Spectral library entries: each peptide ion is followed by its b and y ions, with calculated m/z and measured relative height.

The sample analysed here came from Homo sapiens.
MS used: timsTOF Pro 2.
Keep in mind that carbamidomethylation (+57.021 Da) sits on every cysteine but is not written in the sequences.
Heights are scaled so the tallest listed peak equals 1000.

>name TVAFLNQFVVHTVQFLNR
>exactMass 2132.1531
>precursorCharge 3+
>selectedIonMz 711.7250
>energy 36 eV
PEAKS
[272.160, 300] [b_3]
[402.246, 229] [y_3]
[419.229, 372] [b_4]
[507.778, 302] [y_8^2]
[532.313, 99] [b_5]
[549.314, 250] [y_4]
[557.312, 161] [y_9^2]
[628.843, 276] [b_11^2]
[677.373, 227] [y_5]
[680.380, 279] [y_11^2]
[744.410, 831] [y_12^2]
[774.414, 156] [b_7]
[776.441, 141] [y_6]
[792.930, 240] [b_14^2]
[801.431, 594] [y_13^2]
[857.973, 396] [y_14^2]
[877.489, 456] [y_7]
[921.483, 169] [b_8]
[923.007, 227] [b_16^2]
[931.507, 130] [y_15^2]
[967.026, 1000] [y_16^2]
[1014.548, 128] [y_8]
[1016.560, 404] [y_17^2]
[1113.616, 359] [y_9]
[1212.685, 180] [y_10]
[1256.679, 128] [b_11]
[1359.753, 55] [y_11]
[1487.812, 154] [y_12]
$$$$

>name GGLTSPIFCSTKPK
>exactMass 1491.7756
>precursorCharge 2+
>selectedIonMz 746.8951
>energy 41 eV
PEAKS
[416.214, 426] [b_5]
[513.267, 497] [b_6]
[560.340, 503] [y_5]
[626.351, 645] [b_7]
[720.371, 703] [y_6]
[773.419, 245] [b_8]
[867.439, 1000] [y_7]
[980.523, 252] [y_8]
[1077.576, 555] [y_9]
[1164.608, 394] [y_10]
$$$$

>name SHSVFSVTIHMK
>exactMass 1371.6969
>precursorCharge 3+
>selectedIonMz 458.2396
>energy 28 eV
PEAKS
[225.098, 376] [b_2]
[278.153, 583] [y_2]
[312.130, 567] [b_3]
[364.710, 655] [y_6^2]
[411.199, 1000] [b_4]
[415.212, 366] [y_3]
[528.296, 562] [y_4]
[531.294, 124] [y_9^2]
[558.267, 361] [b_5]
[574.810, 613] [y_10^2]
[629.344, 851] [y_5]
[645.299, 345] [b_6]
[728.412, 351] [y_6]
[744.367, 371] [b_7]
[815.444, 345] [y_7]
[962.513, 93] [y_8]
$$$$

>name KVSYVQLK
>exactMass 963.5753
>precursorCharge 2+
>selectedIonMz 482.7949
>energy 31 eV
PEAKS
[260.197, 324] [y_2]
[388.255, 324] [y_3]
[478.266, 238] [b_4]
[487.324, 634] [y_4]
[577.334, 521] [b_5]
[650.387, 132] [y_5]
[705.393, 223] [b_6]
[737.419, 1000] [y_6]
[818.477, 174] [b_7]
[836.488, 358] [y_7]
$$$$

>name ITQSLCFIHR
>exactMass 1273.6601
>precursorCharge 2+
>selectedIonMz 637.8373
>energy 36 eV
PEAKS
[312.178, 830] [y_2]
[425.262, 566] [y_3]
[732.361, 528] [y_5]
[932.477, 1000] [y_7]
[1161.583, 358] [y_9]
$$$$

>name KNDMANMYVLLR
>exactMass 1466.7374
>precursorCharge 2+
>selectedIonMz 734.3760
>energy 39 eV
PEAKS
[243.145, 191] [b_2]
[288.203, 407] [y_2]
[358.172, 326] [b_3]
[401.287, 313] [y_3]
[489.213, 360] [b_4]
[500.355, 292] [y_4]
[560.250, 822] [b_5]
[663.419, 1000] [y_5]
[674.293, 254] [b_6]
[794.459, 178] [y_6]
[805.333, 352] [b_7]
[908.502, 919] [y_7]
[968.396, 165] [b_8]
[979.539, 305] [y_8]
[1067.465, 246] [b_9]
[1110.580, 365] [y_9]
[1225.607, 356] [y_10]
[1339.650, 140] [y_11]
$$$$